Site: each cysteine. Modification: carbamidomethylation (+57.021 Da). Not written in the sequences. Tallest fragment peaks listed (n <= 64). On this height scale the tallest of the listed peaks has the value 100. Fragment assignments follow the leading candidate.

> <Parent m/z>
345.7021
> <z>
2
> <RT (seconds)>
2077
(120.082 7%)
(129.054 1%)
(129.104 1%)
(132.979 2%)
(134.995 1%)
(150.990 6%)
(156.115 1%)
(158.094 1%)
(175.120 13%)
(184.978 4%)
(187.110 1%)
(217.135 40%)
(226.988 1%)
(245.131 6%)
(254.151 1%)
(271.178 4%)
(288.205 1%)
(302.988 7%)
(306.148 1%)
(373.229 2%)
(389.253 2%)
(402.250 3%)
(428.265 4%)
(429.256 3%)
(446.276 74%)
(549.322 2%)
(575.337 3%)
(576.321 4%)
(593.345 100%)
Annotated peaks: 175.12 y1, 288.21 y2, 389.25 y3, 446.28 y4, 593.35 y5, 245.13 b2, 158.09 y1-NH3, 271.18 y2-NH3, 428.27 y4-H2O, 575.34 y5-H2O, 576.32 y5-NH3, 217.14 a2, 306.15 FGT internal, 120.08 imm. F
Potential peptides:
* PFGTIR (prob. 99%)
Modified residues: none
Monoisotopic mass: 689.3861 Da
Error: +5.2 ppm
Explained intensity: 88%
Backbone bonds with an ion: 5 of 5
Neutral mass: 689.390 Da

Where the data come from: The sample analysed here came from Homo sapiens. Fragmentation | HCD.